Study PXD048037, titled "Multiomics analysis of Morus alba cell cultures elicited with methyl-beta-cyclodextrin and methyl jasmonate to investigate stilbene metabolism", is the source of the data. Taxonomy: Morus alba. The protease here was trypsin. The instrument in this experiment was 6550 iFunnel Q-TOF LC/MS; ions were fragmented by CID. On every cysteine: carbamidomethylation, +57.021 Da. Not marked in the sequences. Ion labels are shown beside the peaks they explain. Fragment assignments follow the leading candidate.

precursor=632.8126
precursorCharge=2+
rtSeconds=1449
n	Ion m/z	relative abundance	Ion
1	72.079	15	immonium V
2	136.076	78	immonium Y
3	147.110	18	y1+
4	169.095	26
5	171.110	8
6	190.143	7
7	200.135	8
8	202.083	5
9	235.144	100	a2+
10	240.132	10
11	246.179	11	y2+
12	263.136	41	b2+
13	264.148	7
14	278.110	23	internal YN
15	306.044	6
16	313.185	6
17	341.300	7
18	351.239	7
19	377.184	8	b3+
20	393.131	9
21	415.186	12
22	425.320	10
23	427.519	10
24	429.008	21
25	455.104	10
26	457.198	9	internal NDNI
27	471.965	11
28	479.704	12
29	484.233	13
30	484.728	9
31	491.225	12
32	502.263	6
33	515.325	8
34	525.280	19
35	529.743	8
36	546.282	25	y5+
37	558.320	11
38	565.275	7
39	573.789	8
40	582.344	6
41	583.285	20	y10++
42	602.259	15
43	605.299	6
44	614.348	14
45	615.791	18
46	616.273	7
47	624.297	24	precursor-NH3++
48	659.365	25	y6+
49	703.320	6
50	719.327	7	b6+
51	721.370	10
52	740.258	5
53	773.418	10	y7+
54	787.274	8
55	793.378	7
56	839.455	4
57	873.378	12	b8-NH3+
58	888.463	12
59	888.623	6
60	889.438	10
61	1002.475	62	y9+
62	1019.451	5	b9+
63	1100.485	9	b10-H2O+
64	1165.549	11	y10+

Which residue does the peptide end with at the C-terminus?
The residue is lysine (K).

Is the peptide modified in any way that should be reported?
None.

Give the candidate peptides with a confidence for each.
VYNDNINGEVK (near certain)

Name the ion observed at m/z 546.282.
The m/z 546.282 peak is y5+, meaning the last 5 residues (NGEVK), charge 1+.

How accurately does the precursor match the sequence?
The expected m/z is 632.8120, making the error +0.9 ppm.

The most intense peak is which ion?
At m/z 235.144: a2+, corresponding to the first 2 residues (VY), charge 1+, minus CO.

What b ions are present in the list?
b2, b3, b6 and b9.